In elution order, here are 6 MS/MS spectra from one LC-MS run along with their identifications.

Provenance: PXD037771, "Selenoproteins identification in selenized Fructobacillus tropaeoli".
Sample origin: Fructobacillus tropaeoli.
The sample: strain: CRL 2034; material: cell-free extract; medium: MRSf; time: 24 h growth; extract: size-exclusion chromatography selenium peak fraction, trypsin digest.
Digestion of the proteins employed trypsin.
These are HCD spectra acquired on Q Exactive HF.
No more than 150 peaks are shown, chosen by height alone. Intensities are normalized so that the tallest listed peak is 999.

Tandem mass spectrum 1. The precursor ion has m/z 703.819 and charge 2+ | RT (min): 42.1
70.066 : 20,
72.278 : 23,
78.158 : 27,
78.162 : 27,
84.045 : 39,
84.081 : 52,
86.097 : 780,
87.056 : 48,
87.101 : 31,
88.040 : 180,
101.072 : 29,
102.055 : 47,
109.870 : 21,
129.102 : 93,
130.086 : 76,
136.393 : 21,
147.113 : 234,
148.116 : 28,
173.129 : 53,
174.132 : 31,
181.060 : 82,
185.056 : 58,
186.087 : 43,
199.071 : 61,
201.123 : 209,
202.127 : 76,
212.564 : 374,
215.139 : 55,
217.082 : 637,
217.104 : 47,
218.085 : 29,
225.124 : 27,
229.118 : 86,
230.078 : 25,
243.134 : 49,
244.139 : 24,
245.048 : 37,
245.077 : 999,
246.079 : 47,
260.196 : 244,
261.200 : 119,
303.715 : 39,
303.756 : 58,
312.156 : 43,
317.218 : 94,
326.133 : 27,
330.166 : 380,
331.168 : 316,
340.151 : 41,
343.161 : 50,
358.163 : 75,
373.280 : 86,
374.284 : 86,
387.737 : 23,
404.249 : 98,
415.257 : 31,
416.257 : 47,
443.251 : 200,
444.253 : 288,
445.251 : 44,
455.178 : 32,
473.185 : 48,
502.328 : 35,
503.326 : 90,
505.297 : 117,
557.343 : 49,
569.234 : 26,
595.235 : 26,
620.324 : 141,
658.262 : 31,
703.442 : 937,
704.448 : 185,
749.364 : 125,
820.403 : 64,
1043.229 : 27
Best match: DELDNAEDTSGIK
Reliability: 99%
Also possible: nothing close
Modifications: none; Monoisotopic mass: 1405.6209 Da; Organism: Fructobacillus tropaeoli; Stretches of unproven order: D1-E2
Matched peaks: 84.045 is imm. E-18 | 84.081 is imm. K-17 | 86.097 is imm. L/I | 87.056 is imm. N | 87.101 is imm. L/I M+1 | 88.040 is a1 | 102.055 is imm. E | 129.102 is y1-18 | 130.086 is y1-17 | 147.113 is y1 | 148.116 is y1 M+1 | 186.087 is int. NA | 201.123 is int. LD-28 | 202.127 is int. LD-28 M+1 | 215.139 is int. EL-28 | 217.082 is a2 | 218.085 is a2 M+1 | 225.124 is int. EL-18 | 229.118 is int. LD | 230.078 is int. DN | 243.134 is int. EL | 245.077 is b2 | 246.079 is b2 M+1 | 260.196 is y2 | 317.218 is y3 | 330.166 is a3 | 340.151 is b3-18 | 343.161 is int. LDN | 358.163 is b3 | 404.249 is y4 | 455.178 is b4-18 | 473.185 is b4 | 505.297 is y5 | 620.324 is y6 | 658.262 is b6 | 749.364 is y7 | 820.403 is y8

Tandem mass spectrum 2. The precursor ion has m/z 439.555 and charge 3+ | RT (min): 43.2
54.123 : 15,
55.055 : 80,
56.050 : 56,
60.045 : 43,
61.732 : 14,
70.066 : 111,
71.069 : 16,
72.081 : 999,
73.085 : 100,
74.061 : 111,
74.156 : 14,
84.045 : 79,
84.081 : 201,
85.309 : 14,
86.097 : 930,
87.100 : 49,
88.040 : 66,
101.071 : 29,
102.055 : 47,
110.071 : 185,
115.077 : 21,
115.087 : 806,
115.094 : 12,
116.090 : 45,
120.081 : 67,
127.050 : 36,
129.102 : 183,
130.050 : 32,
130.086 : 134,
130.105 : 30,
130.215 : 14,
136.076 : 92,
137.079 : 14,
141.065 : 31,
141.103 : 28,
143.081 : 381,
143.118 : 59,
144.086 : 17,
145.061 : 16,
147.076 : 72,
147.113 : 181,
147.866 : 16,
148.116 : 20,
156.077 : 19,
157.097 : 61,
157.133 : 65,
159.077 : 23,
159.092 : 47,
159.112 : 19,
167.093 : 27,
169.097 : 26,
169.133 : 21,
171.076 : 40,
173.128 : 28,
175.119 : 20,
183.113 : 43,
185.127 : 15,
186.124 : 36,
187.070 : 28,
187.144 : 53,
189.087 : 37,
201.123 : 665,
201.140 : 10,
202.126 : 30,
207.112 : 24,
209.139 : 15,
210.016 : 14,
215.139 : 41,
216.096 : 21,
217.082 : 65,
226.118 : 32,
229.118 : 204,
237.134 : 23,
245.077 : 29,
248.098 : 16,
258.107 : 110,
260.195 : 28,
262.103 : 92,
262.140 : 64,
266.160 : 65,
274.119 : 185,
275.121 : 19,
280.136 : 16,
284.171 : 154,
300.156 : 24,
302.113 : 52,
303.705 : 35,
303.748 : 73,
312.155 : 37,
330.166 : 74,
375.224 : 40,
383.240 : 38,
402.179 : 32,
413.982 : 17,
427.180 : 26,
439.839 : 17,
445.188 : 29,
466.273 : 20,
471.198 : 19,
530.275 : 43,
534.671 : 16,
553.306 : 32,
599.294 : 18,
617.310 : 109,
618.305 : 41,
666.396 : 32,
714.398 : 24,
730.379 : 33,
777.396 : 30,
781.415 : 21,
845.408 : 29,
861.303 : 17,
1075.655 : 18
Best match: AADLTDLSM(+15.99)VHK
Reliability: 99%
Also possible: nothing close
Modifications: oxidation on M9; Monoisotopic mass: 1315.6442 Da; Stretches of unproven order: L4-T5
Matched peaks: 60.045 is imm. S | 72.081 is imm. V | 73.085 is imm. V M+1 | 74.061 is y1(2+) | 84.081 is imm. K-17 | 86.097 is imm. L/I | 87.100 is imm. L/I M+1 | 88.040 is imm. D | 110.071 is imm. H | 115.087 is a2 | 116.090 is a2 M+1 | 129.102 is y1-18 | 130.086 is y1-17 | 130.105 is y1-18 M+1 | 143.081 is b2 | 144.086 is b2 M+1 | 147.113 is y1 | 148.116 is y1 M+1 | 159.077 is int. AD-28 | 173.128 is int. LS-28 | 183.113 is int. LS-18 | 187.070 is int. AD | 187.144 is int. LT-28 | 189.087 is int. TD-28 | 201.123 is int. LS | 202.126 is int. LS M+1 | 209.139 is int. VH-28 | 215.139 is int. LT | 217.082 is int. TD | 229.118 is int. DL | 237.134 is int. VH | 258.107 is b3 | 266.160 is y2-18 | 284.171 is y2 | 300.156 is y5-18(2+) | 312.155 is int. DLT-18 | 330.166 is int. DLT | 383.240 is y3 | 466.273 is y4-64 | 471.198 is int. SM(+15.99)VH | 530.275 is y4 | 553.306 is y5-64 | 599.294 is y5-18 | 617.310 is y5 | 666.396 is y6-64 | 730.379 is y6 | 781.415 is y7-64 | 845.408 is y7

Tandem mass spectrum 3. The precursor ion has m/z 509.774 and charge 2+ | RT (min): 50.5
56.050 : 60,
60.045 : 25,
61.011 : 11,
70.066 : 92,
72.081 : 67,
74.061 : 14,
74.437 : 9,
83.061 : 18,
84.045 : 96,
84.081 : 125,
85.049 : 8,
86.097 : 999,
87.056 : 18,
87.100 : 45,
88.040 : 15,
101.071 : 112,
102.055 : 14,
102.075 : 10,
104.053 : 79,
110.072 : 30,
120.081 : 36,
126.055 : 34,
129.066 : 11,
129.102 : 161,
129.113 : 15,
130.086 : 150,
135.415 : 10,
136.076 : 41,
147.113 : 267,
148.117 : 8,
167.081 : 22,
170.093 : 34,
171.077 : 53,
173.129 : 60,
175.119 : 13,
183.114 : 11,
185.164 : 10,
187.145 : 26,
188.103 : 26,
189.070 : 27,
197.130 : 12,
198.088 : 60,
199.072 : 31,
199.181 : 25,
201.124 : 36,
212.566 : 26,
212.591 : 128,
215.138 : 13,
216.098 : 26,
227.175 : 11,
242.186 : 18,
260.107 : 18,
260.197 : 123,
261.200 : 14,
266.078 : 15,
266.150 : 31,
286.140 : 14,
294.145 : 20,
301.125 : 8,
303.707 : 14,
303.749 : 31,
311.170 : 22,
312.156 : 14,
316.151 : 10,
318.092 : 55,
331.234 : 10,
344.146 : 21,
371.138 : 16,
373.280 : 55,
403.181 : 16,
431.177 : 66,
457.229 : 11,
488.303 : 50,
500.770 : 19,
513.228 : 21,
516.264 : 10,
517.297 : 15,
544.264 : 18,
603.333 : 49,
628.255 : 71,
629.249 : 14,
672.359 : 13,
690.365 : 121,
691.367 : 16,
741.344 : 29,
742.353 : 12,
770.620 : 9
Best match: QSLSDDLLK
Reliability: 99%
Also possible: nothing close
Modifications: none; Monoisotopic mass: 1017.5342 Da; Organism: Fructobacillus tropaeoli; Stretches of unproven order: Q1-S2
Matched peaks: 60.045 is imm. S | 84.045 is imm. Q-17 | 84.081 is imm. K-17 | 85.049 is imm. Q-17 M+1 | 86.097 is imm. L/I | 87.100 is imm. L/I M+1 | 88.040 is imm. D | 101.071 is a1 | 102.075 is a1 M+1 | 129.102 is y1-18 | 130.086 is y1-17 | 147.113 is y1 | 148.117 is y1 M+1 | 173.129 is int. SL-28 | 183.114 is int. SL-18 | 188.103 is a2 | 198.088 is b2-18 | 199.072 is b2-17 | 199.181 is int. LL-28 | 201.124 is int. SL | 216.098 is b2 | 227.175 is int. LL | 242.186 is y2-18 | 260.197 is y2 | 261.200 is y2 M+1 | 311.170 is b3-18 | 312.156 is b3-17 | 316.151 is int. LSD | 318.092 is int. SDD | 344.146 is int. DDL | 373.280 is y3 | 403.181 is int. SLSD | 431.177 is int. LSDD | 457.229 is int. DDLL | 488.303 is y4 | 500.770 is precursor-18(2+) | 513.228 is b5-18 | 603.333 is y5 | 628.255 is b6-18 | 629.249 is b6-17 | 672.359 is y6-18 | 690.365 is y6 | 691.367 is y6 M+1 | 741.344 is b7-18 | 742.353 is b7-18 M+1

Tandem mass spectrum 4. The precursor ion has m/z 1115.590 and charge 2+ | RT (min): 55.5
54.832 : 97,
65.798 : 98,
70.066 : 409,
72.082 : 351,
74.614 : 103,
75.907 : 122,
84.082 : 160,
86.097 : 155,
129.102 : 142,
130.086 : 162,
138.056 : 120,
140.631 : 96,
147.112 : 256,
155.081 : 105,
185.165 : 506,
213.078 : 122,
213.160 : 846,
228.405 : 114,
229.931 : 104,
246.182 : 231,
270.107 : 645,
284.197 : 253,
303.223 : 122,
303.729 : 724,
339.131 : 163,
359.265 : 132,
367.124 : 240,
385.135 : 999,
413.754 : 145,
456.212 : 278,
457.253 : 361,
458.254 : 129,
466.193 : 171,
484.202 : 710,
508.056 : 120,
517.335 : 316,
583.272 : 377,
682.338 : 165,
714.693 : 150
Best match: VLAPGDDVVVQSYNQQGTLVK
Reliability: 90%
Also possible: nothing close
Modifications: none; Monoisotopic mass: 2229.1641 Da; Organism: Fructobacillus tropaeoli; Stretches of unproven order: V1-L2, P4-Q16, G17-T18
Matched peaks: 70.066 is imm. P | 72.082 is imm. V | 84.082 is imm. K-17 | 86.097 is imm. L/I | 129.102 is y1-18 | 130.086 is y1-17 | 147.112 is y1 | 185.165 is a2 | 213.160 is b2 | 246.182 is y2 | 270.107 is int. PGD | 284.197 is b3 | 359.265 is y3 | 385.135 is int. PGDD | 484.202 is int. PGDDV | 517.335 is y5 | 583.272 is int. PGDDVV

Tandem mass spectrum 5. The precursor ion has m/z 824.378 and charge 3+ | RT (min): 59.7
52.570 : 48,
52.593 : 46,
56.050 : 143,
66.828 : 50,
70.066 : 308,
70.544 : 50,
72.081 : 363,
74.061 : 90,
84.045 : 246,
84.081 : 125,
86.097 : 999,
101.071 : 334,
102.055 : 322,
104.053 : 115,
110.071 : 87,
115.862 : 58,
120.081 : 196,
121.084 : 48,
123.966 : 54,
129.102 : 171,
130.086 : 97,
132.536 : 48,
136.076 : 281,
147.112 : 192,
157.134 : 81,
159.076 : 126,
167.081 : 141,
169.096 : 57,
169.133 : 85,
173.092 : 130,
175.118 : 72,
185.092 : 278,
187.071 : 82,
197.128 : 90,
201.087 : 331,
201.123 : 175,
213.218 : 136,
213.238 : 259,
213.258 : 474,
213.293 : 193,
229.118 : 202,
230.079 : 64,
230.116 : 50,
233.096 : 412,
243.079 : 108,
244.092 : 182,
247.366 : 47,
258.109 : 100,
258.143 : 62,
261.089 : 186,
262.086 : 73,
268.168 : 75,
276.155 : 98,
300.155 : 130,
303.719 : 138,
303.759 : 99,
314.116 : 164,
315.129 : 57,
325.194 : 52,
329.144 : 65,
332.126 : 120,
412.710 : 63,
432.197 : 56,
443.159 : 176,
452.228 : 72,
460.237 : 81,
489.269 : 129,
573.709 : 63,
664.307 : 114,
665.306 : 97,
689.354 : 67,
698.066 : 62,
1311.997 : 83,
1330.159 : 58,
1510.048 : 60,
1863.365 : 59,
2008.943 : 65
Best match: EMAEMGVHNVQEAIDQAENVEK
Reliability: 90%
Also possible: nothing close
Modifications: none; Monoisotopic mass: 2470.1104 Da; Stretches of unproven order: E1-M2, E4-Q16, A17-E18, N19-V20
Matched peaks: 72.081 is imm. V | 74.061 is y1(2+) | 84.045 is imm. E-18 | 84.081 is imm. K-17 | 86.097 is imm. L/I | 101.071 is imm. Q | 102.055 is a1 | 104.053 is imm. M | 110.071 is imm. H | 129.102 is y1-18 | 130.086 is y1-17 | 147.112 is y1 | 233.096 is a2 | 243.079 is b2-18 | 258.143 is y2-18 | 261.089 is b2 | 276.155 is y2 | 300.155 is int. AID | 314.116 is b3-18 | 315.129 is int. DQA | 329.144 is int. QEA | 332.126 is b3 | 443.159 is b4-18 | 489.269 is y4 | 689.354 is y6

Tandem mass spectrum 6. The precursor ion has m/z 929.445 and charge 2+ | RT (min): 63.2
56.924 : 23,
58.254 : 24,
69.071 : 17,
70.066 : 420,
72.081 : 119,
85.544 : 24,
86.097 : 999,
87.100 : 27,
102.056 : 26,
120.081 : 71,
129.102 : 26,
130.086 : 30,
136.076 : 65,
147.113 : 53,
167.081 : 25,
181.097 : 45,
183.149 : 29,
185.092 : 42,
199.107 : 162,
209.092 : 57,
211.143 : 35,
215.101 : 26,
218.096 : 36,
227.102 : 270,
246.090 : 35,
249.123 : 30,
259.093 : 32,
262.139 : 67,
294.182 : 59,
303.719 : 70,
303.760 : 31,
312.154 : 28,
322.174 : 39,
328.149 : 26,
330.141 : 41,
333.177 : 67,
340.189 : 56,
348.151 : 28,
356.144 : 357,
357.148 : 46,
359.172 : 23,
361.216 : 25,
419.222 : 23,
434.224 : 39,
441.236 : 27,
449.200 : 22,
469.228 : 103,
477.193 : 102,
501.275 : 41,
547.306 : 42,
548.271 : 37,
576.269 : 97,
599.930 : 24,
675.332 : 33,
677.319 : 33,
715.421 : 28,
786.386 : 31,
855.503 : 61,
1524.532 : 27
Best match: EPLPEEIGAEMDLTADK
Reliability: 90%
Also possible: nothing close
Modifications: none; Monoisotopic mass: 1856.8714 Da; Organism: Fructobacillus tropaeoli; Stretches of unproven order: E1-P2, P4-D12
Matched peaks: 70.066 is imm. P | 86.097 is imm. L/I | 87.100 is imm. L/I M+1 | 102.056 is a1 | 129.102 is y1-18 | 130.086 is y1-17 | 147.113 is y1 | 183.149 is int. PL-28 | 199.107 is a2 | 209.092 is b2-18 | 211.143 is int. PL | 227.102 is b2 | 259.093 is int. EE | 262.139 is y2 | 322.174 is b3-18 | 333.177 is y3 | 340.189 is b3 | 356.144 is int. PEE | 357.148 is int. PEE M+1 | 419.222 is b4-18 | 434.224 is y4 | 469.228 is int. LPEE | 547.306 is y5 | 548.271 is b5-18 | 677.319 is b6-18